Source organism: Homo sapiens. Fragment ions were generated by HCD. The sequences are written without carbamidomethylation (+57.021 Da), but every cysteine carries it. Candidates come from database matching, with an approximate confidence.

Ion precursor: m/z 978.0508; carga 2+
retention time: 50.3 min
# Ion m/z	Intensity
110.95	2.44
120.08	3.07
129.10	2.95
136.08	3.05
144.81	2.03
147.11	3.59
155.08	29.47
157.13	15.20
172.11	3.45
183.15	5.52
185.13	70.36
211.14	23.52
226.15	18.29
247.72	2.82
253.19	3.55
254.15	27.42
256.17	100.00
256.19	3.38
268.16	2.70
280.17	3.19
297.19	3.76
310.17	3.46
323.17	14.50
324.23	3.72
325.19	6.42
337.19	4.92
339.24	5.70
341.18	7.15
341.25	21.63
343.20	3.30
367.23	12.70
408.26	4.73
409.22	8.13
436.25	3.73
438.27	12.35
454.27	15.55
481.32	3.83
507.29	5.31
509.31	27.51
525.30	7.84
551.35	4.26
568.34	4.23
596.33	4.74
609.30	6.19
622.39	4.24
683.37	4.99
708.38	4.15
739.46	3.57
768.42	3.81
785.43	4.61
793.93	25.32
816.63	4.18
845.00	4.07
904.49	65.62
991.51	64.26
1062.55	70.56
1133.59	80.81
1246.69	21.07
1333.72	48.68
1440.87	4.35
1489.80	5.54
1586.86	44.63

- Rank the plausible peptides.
  LAALPGVSLAASPVVAEYAR
Assignment confidence: 99%

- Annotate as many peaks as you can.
  b3 (256.17), y11 (1133.59), y10 (1062.55), b2 (185.13), y8 (904.49), y9 (991.51), y13 (1333.72), y16 (1586.86), int PG (155.08), int PGV (254.15), y16++ (793.93), int LP (211.14), y12 (1246.69), int PGVSL (454.27), a2 (157.13), int LPGV (367.23), y3 (409.22), int PGVSLA (525.30), int PGVS (341.18), y5 (609.30), y15 (1489.80), int LP-CO (183.15), y16-NH3++ (785.43), b7 (622.39), y6 (708.38), int SLAA (343.20), immonium Y (136.08), int LPG (268.16)

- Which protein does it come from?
  Lck-interacting transmembrane adapter 1 (LIME1, Q9H400), residues 150 to 169.

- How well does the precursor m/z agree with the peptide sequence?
  The m/z should be 978.0517 in theory, so the error is -0.9 ppm.

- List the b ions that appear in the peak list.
  b2, b3 and b7.